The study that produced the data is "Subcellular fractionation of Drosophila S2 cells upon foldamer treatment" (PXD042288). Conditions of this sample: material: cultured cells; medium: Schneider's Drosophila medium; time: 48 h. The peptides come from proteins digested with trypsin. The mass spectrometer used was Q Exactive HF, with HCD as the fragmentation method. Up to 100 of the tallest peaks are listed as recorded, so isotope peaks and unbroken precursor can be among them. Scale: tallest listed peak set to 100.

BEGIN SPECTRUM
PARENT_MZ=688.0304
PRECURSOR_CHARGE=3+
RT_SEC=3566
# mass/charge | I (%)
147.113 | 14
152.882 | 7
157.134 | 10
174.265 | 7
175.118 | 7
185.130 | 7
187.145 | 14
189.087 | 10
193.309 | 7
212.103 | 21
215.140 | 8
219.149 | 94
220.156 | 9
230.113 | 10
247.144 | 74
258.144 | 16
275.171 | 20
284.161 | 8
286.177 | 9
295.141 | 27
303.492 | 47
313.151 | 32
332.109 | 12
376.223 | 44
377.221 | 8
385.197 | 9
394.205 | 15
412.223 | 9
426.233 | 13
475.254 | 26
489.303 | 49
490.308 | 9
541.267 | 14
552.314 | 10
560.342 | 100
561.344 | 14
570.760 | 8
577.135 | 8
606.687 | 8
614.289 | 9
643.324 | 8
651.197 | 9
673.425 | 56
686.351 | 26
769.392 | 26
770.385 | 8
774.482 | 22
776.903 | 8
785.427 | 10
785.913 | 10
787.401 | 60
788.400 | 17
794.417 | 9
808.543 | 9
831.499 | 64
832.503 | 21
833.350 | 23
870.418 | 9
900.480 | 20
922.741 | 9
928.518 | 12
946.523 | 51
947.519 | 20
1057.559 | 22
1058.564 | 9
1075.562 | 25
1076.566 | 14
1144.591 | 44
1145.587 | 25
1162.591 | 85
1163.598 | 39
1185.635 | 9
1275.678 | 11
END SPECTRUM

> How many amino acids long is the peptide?
19 residues in total.

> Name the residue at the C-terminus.
K, that is, lysine.

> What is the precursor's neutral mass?
Multiplying (m/z − 1.00728) by 3 gives a neutral mass of 2061.069 Da.

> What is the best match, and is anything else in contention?
VFLDPNTLSEDGTIALTQK [confident, 99%]

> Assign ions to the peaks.
147.113 y1, 157.134 internal-IA-CO, 185.130 internal-IA, 187.145 internal-TL-CO, 212.103 internal-PN, 215.140 internal-TL, 219.149 a2, 230.113 internal-TQ, 247.144 b2, 258.144 y2-NH3, 275.171 y2, 286.177 internal-TIA, 295.141 internal-PNT-H2O, 313.151 internal-PNT, 332.109 internal-SED, 376.223 y3, 426.233 internal-PNTL, 475.254 b4, 489.303 y4, 490.308 y4 iso1, 560.342 y5, 561.344 y5 iso1, 673.425 y6, 686.351 b6, 769.392 b7-H2O, 770.385 b7-NH3, 774.482 y7, 785.913 y15-NH3++, 787.401 b7, 788.400 b7 iso1, 794.417 y15++, 831.499 y8, 832.503 y8 iso1, 900.480 b8, 928.518 y9-H2O, 946.523 y9, 947.519 y9 iso1, 1057.559 y10-H2O, 1058.564 y10-H2O iso1, 1075.562 y10, 1076.566 y10 iso1, 1144.591 y11-H2O, 1145.587 y11-H2O iso1, 1162.591 y11, 1163.598 y11 iso1, 1275.678 y12

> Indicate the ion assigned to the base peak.
m/z 560.342 = y5; the last 5 residues (ALTQK), charge 1+.